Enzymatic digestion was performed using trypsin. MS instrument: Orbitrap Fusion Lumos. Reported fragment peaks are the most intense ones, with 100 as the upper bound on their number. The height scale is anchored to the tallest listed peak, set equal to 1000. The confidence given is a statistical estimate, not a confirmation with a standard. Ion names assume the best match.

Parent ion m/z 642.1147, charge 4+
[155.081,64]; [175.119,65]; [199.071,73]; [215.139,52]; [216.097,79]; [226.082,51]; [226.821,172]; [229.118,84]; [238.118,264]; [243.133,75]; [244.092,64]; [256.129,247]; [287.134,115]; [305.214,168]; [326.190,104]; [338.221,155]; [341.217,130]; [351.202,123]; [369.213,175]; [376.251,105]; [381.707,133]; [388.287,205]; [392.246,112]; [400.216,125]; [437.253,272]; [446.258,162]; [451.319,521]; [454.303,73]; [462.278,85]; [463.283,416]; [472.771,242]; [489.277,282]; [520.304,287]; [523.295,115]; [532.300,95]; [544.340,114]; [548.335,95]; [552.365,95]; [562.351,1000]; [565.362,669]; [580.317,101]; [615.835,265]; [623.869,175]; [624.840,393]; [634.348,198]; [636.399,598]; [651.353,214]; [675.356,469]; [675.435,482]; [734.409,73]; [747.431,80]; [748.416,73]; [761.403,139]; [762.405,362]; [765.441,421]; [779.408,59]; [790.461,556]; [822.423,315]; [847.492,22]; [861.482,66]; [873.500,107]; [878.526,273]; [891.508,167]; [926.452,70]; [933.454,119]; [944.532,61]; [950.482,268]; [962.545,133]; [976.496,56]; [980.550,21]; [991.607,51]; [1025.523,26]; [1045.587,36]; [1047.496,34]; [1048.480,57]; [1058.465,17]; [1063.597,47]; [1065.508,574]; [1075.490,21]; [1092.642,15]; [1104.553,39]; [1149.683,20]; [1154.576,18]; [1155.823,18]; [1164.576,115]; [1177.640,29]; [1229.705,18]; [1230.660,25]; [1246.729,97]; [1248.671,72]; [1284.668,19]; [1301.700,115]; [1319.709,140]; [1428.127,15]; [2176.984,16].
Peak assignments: y1+ at 451.319, y2+ at 565.362, y3+ at 636.399, y4+ at 765.441, y5+ at 878.526, y6+ at 991.607, y8+ at 1149.683, y9+ at 1246.729, y9++ at 623.869, b1+ at 376.251, b2+ at 463.283, b3+ at 562.351, b4+ at 675.435, b5+ at 790.461, b6+ at 891.508, b7+ at 962.545, b8+ at 1063.597, b9+ at 1177.640, b10+ at 1248.671, b11+ at 1319.709, y2-NH3+ at 548.335, y4-H2O+ at 747.431, y4-NH3+ at 748.416, y9-NH3+ at 1229.705, b3-H2O+ at 544.340, b6-H2O+ at 873.500, b7-H2O+ at 944.532, b8-H2O+ at 1045.587, b10-H2O+ at 1230.660, b11-H2O+ at 1301.700, internal PG at 155.081, internal TI at 215.139, internal TN at 216.097, internal ID at 229.118, internal PGT-H2O at 238.118, internal LE at 243.133, internal PGT at 256.129, internal ATN at 287.134, internal PGTI at 369.213, intact tag at 305.214
Plausible peptides:
1. (tmtpro)-ASVIDTATNAAPGTILEANK(tmtpro) 0.99
Mods: a TMTpro tag on the N-terminus and a TMTpro tag on K20
Monoisotopic mass: 2564.4307 Da
Share of listed intensity explained: 52%
Observed mass: 2564.430 Da
Likely co-fragmented peptide: (tmtpro)-SAGNQVDQFWSNIR, 3+, precursor 642.66. Ions: y1+ at 175.119, y4+ at 489.277, b3+ at 520.304, b4+ at 634.348, y5+ at 675.356, b5+ at 762.405, y6+ at 822.423, y7+ at 950.482, b7+ at 976.496, y8+ at 1065.508, b8+ at 1104.553, y9+ at 1164.576